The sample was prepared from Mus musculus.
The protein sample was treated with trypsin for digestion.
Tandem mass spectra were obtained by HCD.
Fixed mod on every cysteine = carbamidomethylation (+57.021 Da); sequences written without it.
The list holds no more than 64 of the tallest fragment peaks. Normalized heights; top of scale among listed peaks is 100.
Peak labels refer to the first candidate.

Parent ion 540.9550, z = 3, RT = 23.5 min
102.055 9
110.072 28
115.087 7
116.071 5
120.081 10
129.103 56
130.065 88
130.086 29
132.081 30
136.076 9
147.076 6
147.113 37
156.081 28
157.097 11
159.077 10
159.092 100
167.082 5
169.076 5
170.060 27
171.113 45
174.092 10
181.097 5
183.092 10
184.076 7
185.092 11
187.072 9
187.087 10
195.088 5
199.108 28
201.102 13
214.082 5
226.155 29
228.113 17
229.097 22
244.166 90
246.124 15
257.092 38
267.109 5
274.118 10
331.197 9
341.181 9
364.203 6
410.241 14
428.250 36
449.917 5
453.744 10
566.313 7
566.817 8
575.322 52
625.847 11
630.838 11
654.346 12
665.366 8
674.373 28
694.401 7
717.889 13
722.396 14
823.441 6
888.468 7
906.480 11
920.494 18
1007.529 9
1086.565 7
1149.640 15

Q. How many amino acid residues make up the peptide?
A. It has 14 residues.

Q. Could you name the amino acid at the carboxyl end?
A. Lysine (K).

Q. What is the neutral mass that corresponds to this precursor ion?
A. Take the m/z, subtract 1.00728, multiply what remains by 3, and you get 1619.843 Da.

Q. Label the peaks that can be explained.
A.
mz,ion
102.055,imm(E)
129.103,y(1)-18
130.086,y(1)-17
147.113,y(1)
157.097,y(3)-18(2+)
159.092,imm(W)
167.082,SP-18 internal
171.113,PT-28 internal
181.097,PT-18 internal
185.092,SP internal
199.108,PT internal
226.155,y(2)-18
244.166,y(2)
246.124,a(2)
274.118,b(2)
331.197,y(3)
410.241,y(4)-18
428.250,y(4)
449.917,y(12)(3+)
566.313,y(10)-18(2+)
566.817,y(10)-18(2+) iso1
575.322,y(10)(2+)
625.847,y(11)(2+)
654.346,y(6)
665.366,y(12)-18(2+)
674.373,y(12)(2+)
694.401,PTPNRK internal
717.889,y(13)(2+)
722.396,PNRKPE internal
1149.640,y(10)

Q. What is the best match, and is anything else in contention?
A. WSPTPNRKPEPSPK
Certainty: 99%